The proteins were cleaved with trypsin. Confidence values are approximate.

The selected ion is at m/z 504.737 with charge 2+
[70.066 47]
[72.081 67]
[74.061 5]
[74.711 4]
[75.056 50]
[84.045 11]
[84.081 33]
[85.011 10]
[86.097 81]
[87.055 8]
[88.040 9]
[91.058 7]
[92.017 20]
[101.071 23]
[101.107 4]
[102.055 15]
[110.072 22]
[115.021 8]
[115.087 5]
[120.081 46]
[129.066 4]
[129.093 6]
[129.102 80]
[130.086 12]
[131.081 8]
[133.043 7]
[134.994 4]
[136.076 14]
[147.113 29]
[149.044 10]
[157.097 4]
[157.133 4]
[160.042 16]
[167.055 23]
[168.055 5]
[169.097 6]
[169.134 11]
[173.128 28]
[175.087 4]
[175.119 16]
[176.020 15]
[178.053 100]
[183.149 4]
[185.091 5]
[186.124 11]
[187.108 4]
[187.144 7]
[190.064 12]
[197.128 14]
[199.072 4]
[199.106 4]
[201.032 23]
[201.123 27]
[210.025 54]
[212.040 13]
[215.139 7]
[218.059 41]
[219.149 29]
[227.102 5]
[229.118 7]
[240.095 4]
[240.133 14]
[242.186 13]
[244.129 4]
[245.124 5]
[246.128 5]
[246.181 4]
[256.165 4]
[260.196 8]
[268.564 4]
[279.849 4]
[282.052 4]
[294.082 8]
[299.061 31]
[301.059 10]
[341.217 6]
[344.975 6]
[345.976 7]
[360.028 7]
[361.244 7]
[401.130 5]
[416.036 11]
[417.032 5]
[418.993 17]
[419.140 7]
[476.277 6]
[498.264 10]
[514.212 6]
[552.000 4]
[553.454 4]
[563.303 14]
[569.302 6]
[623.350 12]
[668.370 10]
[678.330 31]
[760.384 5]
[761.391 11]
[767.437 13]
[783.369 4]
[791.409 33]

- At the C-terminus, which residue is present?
  It is lysine (K).

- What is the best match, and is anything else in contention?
  - GC[+57.0215]LDSDTIK: 0.99

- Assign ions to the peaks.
  74.06 immonium T, 84.08 immonium K-17, 86.10 immonium L/I, 88.04 immonium D, 101.11 immonium K, 129.10 y1-18, 130.09 y1-17, 133.04 immonium C(cam), 147.11 y1, 190.06 a2, 218.06 b2, 242.19 y2-18, 260.20 y2, 361.24 y3, 563.30 y5, 678.33 y6, 791.41 y7

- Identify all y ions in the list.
  y1, y2, y3, y5, y6 and y7.

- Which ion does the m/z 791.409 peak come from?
  Identity of m/z 791.409: y7 - the last 7 residues (LDSDTIK), charge 1+.